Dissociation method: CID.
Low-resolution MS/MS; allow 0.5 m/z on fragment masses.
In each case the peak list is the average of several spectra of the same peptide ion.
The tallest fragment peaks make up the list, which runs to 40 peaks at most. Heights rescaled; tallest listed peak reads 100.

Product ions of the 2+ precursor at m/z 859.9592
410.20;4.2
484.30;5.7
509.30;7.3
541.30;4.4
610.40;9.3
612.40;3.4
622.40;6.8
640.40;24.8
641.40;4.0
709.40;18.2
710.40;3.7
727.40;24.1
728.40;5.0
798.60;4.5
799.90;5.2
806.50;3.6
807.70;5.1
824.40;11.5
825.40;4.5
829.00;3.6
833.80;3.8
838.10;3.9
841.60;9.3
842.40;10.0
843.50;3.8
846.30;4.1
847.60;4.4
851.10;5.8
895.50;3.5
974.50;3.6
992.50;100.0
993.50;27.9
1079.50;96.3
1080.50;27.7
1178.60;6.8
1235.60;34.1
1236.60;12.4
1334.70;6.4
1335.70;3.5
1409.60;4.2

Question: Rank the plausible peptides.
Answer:
* VGDIVGVSPPAGNFVYK, 99%

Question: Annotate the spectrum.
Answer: 992.50: y9; 1079.50: y10; 1235.60: y12; 993.50: y9 M+1; 1080.50: y10 M+1; 640.40: b7; 727.40: y6 or b8; 709.40: b8-H2O or y6-H2O; 1236.60: y12 M+1; 824.40: b9; 622.40: b7-H2O; 1178.60: y11; 1334.70: y13; 851.10: parent-H2O^2; 484.30: b5; 798.60: y7; 825.40: b9 M+1; 541.30: b6; 1409.60: b15; 641.40: b7 M+1; 806.50: b9-H2O; 895.50: y8; 1335.70: y13 M+1; 612.40: a7

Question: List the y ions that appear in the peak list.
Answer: y7, y8, y9, y10, y11, y12 and y13.

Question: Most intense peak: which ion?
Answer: The m/z 992.50 peak is y9, meaning the last 9 residues (PPAGNFVYK), charge 1+.